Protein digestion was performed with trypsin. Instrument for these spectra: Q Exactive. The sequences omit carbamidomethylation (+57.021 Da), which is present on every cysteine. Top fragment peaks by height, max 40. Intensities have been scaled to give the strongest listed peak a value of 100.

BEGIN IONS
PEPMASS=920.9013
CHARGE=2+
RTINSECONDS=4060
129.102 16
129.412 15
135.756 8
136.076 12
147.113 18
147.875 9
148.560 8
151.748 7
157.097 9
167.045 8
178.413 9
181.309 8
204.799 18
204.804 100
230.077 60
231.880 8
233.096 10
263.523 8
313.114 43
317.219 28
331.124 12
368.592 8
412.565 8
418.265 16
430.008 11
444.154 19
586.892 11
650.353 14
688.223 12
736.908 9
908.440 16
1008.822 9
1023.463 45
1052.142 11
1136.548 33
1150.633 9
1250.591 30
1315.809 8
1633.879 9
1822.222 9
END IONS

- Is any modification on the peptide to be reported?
  The answer is no.

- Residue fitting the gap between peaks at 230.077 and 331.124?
  Peak-to-peak difference 101.047; matches threonine (T), residue mass 101.048.

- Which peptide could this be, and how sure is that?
    NDTMENLDEETMTGLK (confidence 0.99)

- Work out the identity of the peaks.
  y1-H2O	129.102
y1	147.113
b2	230.077
internal-TM	233.096
b3-H2O	313.114
y3	317.219
b3	331.124
y4	418.265
b4-H2O	444.154
y6	650.353
b6-NH3	688.223
y8	908.440
y9	1023.463
y10	1136.548
y11	1250.591

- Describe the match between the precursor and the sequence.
  The computed m/z is 920.9006; the error is therefore +0.8 ppm.

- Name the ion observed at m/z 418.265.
  The peak at m/z 418.265 belongs to y4, i.e. the last 4 residues (TGLK), charge 1+.